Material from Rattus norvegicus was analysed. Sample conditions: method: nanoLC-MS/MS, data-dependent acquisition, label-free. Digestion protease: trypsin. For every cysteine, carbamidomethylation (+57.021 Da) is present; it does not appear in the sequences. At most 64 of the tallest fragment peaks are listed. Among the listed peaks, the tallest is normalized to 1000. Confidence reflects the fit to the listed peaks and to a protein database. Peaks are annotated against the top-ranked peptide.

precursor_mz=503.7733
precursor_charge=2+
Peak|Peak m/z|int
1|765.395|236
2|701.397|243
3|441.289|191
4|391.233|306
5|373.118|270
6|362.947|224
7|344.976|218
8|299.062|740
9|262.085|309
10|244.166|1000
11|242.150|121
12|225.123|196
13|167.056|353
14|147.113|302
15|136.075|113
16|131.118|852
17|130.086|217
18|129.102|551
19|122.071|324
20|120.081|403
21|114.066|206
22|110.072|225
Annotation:
ion	m/z
y1 +K	147.113
y2 +P	244.166
y3 +F	391.233
y7	765.395
b2 +LQ	242.150
y1-H2O	129.102
y1-NH3	130.086
y7-CH4SO	701.397
b2-NH3	225.123
int(GGM(ox))	262.085
Imm-F	120.081
Likeliest peptide: LQGGM(ox)LFPK
Match confidence: very high
Chemical formula: C46H75N11O12S
Error: +0.3 ppm
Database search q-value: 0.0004
Organism: Rattus norvegicus
Neutral mass: 1005.532 Da
Peptide ends: one end was not made by the enzyme